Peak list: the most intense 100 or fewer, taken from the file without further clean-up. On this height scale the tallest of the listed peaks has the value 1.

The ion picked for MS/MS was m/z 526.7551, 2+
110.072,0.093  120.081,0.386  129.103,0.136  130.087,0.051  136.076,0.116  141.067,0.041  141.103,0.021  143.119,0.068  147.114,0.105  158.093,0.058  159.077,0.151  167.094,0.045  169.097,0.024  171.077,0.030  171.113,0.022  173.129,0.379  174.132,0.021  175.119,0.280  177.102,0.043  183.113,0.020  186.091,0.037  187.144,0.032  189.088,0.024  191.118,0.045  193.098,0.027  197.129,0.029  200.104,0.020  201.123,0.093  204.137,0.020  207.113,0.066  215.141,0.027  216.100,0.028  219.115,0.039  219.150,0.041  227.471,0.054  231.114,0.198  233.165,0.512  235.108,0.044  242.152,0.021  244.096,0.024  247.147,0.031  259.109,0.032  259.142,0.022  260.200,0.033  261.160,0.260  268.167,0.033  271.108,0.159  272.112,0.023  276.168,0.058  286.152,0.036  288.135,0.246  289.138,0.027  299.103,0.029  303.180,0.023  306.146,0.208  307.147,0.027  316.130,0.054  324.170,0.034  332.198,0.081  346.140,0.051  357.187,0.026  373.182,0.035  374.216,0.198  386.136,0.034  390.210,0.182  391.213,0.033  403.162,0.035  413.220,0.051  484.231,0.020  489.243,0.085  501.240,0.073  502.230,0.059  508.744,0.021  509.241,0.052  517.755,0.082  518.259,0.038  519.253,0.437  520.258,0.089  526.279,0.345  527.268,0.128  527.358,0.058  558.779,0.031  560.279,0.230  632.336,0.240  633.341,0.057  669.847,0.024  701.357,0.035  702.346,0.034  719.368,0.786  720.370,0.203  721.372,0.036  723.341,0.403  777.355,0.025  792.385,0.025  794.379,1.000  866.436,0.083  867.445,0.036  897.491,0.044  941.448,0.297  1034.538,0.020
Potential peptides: {"E[Carbamidomethyl]FSLENTR": "45%", "[Carbamidomethyl]-EFSLENTR": "45%"}
The site of the modification is ambiguous.
Observed mass: 1051.496 Da
Fragment assignments, assuming the first: 175.119 y1, 276.168 y2, 390.210 y3, 519.253 y4, 632.336 y5, 719.368 y6, 866.436 y7, 158.093 y1-NH3, 259.142 y2-NH3, 373.182 y3-NH3, 501.240 y4-H2O, 502.230 y4-NH3, 701.357 y6-H2O, 702.346 y6-NH3, 316.130 b2-H2O, 403.162 b3-H2O, 159.077 a1, 306.146 a2, 517.755 precursor-H2O++, 120.081 Imm-F, 307.147 a2 isotope, 391.213 y3 isotope, 518.259 precursor-H2O++ isotope, 520.258 y4 isotope, 633.341 y5 isotope, 720.370 y6 isotope, 721.372 y6 2nd isotope, 867.445 y7 isotope

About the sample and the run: Enzyme: trypsin. These are HCD spectra acquired on Q Exactive HF.